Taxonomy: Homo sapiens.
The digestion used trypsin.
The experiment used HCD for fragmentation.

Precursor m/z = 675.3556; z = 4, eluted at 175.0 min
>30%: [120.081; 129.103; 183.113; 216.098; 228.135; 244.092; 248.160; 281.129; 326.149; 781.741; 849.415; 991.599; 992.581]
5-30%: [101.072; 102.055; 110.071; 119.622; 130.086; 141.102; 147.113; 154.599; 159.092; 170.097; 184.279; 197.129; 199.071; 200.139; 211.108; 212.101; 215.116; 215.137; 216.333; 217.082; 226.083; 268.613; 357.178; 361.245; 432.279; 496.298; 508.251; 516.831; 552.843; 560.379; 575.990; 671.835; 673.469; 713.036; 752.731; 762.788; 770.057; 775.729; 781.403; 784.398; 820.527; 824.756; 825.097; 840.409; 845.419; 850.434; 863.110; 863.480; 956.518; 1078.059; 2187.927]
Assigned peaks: 991.599: y9; 228.135: b2; 129.103: y1-18; 248.160: y2; 120.081: immonium F; 673.469: y6; 200.139: a2; 496.298: y9^2; 102.055: immonium E; 130.086: y1-17; 863.480: y15^2; 211.108: b2-17; 820.527: y7; 101.072: immonium Q; 560.379: y5; 956.518: y16^2; 781.403: y20^3; 432.279: y4; 357.178: b3; 845.419: b14-18^2; 361.245: y3; 147.113: y1; 110.071: immonium H; 575.990: y15^3; 508.251: int HQLE; 552.843: y10^2; 159.092: immonium W
Hits: {"INESTQNWHQLENIGNFIKAITK": "99%"}
Elemental formula: C120H188N34O37; Monoisotopic mass: 2697.3875 Da; Mass error: +2.2 ppm; Bond coverage: 13 of 22; Protein: Calponin-1 (CNN1, P51911); Protein positions: 75-97; Measured neutral mass: 2697.393 Da; Order not fixed by the main ion series: I1-N2, S4-N7, H9-N13, G15-N16